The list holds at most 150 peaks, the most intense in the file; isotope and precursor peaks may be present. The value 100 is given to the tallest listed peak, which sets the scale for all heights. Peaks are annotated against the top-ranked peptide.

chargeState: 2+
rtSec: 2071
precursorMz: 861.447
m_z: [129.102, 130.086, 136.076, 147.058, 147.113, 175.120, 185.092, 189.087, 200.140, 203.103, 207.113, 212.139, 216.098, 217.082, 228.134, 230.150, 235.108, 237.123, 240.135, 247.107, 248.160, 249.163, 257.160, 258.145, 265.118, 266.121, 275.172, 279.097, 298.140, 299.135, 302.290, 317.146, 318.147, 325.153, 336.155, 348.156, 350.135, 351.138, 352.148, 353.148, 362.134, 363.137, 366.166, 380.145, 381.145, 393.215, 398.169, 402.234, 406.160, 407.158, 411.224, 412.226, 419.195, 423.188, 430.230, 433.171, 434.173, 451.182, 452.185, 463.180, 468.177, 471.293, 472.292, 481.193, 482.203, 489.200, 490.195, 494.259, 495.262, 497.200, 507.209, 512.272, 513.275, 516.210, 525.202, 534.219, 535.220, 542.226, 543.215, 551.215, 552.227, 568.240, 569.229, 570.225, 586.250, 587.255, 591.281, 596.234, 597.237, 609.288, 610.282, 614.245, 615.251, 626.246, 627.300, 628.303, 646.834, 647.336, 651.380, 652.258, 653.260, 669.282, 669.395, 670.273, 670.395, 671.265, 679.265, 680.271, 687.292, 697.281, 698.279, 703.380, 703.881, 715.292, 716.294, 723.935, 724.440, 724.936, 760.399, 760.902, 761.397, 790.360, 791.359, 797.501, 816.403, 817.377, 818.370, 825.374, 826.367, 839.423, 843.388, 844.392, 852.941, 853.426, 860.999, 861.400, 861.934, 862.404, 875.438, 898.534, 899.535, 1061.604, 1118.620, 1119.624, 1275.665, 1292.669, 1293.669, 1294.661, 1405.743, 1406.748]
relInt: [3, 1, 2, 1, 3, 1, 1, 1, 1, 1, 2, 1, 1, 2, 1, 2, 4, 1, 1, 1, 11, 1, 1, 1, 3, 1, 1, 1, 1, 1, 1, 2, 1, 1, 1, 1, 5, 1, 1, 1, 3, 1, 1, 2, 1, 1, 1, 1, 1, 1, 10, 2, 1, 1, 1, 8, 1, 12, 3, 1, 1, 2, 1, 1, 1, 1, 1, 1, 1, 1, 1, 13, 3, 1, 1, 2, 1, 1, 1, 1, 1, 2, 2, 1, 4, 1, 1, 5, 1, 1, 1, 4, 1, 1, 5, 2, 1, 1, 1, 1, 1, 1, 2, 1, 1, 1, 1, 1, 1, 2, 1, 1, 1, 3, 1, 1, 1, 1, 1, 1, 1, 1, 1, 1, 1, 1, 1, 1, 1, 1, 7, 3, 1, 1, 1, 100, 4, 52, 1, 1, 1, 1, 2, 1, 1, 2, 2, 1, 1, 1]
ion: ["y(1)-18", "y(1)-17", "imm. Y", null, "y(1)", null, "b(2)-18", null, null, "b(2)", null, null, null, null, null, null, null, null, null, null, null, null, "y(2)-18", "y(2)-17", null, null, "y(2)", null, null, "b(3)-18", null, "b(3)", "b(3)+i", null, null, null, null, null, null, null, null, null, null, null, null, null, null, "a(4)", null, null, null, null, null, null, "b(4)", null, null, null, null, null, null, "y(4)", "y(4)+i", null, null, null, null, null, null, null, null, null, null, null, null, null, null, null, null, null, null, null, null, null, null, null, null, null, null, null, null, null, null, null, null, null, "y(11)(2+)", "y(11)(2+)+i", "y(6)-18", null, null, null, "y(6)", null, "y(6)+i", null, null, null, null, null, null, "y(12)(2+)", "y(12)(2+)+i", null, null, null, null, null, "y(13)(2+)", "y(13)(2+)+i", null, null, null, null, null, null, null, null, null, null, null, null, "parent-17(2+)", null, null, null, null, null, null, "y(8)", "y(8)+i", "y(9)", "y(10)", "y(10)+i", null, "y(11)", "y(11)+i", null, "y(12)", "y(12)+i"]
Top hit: TTNLC[Propionamide]GYTKPTPVQK, very likely
Mods: propionamide on C5
Elemental formula: C75H124N20O24S
Calculated mass: 1720.8818 Da
Bonds covered: 10 of 14
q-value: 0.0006
Organism: Ectocarpus siliculosus
Precursor neutral mass: 1720.879 Da
Stretches of unproven order: T8-K9, P10-T11, P12-V13

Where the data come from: The biological material was derived from Ectocarpus siliculosus. Experimental condition: strain: Ec32; material: histones from isolated nuclei; extract: acid-extracted histones, SDS-PAGE gel band, protease digest. The proteins had been digested by trypsin. The instrument was Q Exactive HF-X, and the fragmentation method was HCD.